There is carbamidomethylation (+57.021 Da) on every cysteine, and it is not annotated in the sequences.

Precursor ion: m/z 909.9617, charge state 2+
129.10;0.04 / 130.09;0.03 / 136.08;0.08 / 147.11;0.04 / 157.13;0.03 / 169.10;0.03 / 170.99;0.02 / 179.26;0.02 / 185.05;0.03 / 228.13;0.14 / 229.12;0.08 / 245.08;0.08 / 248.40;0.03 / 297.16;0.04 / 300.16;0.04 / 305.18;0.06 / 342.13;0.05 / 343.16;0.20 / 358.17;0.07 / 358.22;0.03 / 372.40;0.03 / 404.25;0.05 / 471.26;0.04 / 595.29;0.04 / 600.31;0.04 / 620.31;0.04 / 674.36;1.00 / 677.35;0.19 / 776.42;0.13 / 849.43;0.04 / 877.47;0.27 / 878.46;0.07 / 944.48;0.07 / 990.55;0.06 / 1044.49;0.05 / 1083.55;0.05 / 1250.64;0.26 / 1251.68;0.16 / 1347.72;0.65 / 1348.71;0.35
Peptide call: [Carbamyl]-ALDEPPYLTVGTDVSAK 99%
Modifications: carbamylation on the N-terminus | Elemental formula: C80H127N19O29 | Calculated mass: 1817.9047 Da | Error: +2.3 ppm | Cleavages seen: 10 of 16 | Source protein: AT-rich interactive domain-containing protein 4B (ARID4B, Q4LE39) | Protein positions: 3-19 | Taxon: Homo sapiens | Neutral mass: 1817.909 Da | Residues the ladder does not order: A1-L2, P5-Y7, G11-D13, S15-A16
Fragment assignments: 129.10: y1-18; 130.09: y1-17; 136.08: imm. Y; 147.11: y1; 228.13: b2; 229.12: int. LD; 245.08: int. DE; 305.18: y3; 342.13: int. DEP; 343.16: b3; 404.25: y4; 471.26: int. PPYL; 674.36: y13(2+); 677.35: y7; 776.42: y8; 877.47: y9; 990.55: y10; 1347.72: y13

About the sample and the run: Species of origin: Homo sapiens. Enzyme: trypsin. The fragments were produced by HCD.